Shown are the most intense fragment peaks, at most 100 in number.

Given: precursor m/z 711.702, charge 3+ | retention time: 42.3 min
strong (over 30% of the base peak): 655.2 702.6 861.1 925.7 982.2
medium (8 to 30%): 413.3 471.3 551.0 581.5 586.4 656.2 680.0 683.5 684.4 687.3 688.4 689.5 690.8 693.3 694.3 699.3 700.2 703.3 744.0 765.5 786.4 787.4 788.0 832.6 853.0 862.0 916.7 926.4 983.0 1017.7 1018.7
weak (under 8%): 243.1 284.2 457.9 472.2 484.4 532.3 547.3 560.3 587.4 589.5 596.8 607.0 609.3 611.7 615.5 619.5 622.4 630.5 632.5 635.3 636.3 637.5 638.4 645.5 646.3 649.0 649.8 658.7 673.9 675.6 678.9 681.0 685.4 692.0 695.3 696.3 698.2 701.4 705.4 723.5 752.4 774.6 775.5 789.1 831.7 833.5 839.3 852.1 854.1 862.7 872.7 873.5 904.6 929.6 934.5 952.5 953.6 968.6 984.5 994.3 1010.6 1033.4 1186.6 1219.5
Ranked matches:
* VAIEFSQEEWKSLDPVQK	99%
Share of listed intensity explained: 49% | Bond coverage: 13 of 17 | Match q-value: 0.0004 | Measured neutral mass: 2132.084 Da
Fragment matches: b3 (284.2) | b4 (413.3) | y4 (471.3) | y4 13C (472.2) | y9++ (551.0) | b5 (560.3) | y5 (586.4) | y5 13C (587.4) | y16+++ (655.2) | y11++ (680.0) | y6 (699.3) | y12++ (744.0) | b13-H2O++ (765.5) | y7 (786.4) | y13++ (787.4) | y14++ (861.1) | y15-H2O++ (916.7) | y15++ (925.7) | y16++ (982.2) | y17++ (1017.7) | b9 (1033.4) | b10 (1219.5)

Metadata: Recorded for this sample: run type: standard; material: synthetic tryptic peptide pool. Spectra from Orbitrap Fusion ETD, fragmentation method CID. MS2 resolution: low (0.5 m/z tolerance). Sample: chemically synthesised peptides.